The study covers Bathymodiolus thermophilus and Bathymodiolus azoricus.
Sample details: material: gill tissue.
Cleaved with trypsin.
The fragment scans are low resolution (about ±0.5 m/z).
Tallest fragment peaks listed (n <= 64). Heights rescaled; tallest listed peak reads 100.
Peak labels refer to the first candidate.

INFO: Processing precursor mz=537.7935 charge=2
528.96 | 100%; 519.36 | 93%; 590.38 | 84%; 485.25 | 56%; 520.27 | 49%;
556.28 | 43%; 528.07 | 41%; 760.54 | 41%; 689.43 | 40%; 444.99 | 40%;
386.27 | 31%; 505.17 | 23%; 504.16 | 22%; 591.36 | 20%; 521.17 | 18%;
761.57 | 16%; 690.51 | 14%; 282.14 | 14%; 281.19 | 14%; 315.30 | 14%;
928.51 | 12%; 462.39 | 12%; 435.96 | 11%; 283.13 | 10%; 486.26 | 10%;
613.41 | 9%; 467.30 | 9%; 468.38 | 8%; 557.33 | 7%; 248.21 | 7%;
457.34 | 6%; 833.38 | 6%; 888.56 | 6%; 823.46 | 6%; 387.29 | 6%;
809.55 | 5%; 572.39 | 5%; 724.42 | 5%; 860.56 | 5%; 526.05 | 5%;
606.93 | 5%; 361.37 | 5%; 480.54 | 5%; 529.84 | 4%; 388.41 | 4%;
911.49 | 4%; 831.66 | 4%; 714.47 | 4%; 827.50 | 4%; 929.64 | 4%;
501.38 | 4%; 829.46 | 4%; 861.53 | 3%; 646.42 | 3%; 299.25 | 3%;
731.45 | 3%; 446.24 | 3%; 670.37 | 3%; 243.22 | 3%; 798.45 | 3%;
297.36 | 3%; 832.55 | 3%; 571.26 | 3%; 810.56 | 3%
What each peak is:
m/z 248.21: y2+
m/z 361.37: y3+
m/z 462.39: y4+
m/z 519.36: y5+
m/z 590.38: y6+
m/z 689.43: y7+
m/z 760.54: y8+
m/z 888.56: y9+
m/z 444.99: y9++
m/z 315.30: b3+
m/z 386.27: b4+
m/z 485.25: b5+
m/z 556.28: b6+
m/z 613.41: b7+
m/z 714.47: b8+
m/z 827.50: b9+
m/z 928.51: b10+
m/z 501.38: y5-H2O+
m/z 572.39: y6-H2O+
m/z 435.96: y9-H2O++
m/z 467.30: b5-H2O+
m/z 809.55: b9-H2O+
m/z 911.49: b10-NH3+
m/z 528.96: precursor-H2O++
m/z 387.29: b4+ M+1
m/z 486.26: b5+ M+1
m/z 557.33: b6+ M+1
m/z 591.36: y6+ M+1
m/z 690.51: y7+ M+1
m/z 761.57: y8+ M+1
m/z 929.64: b10+ M+1
Peptide candidates:
#1 DAQAVAGTLTK - 99%
Theoretical neutral mass: 1073.5717 Da | Matched intensity: 71% | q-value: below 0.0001 | Precursor neutral mass: 1073.572 Da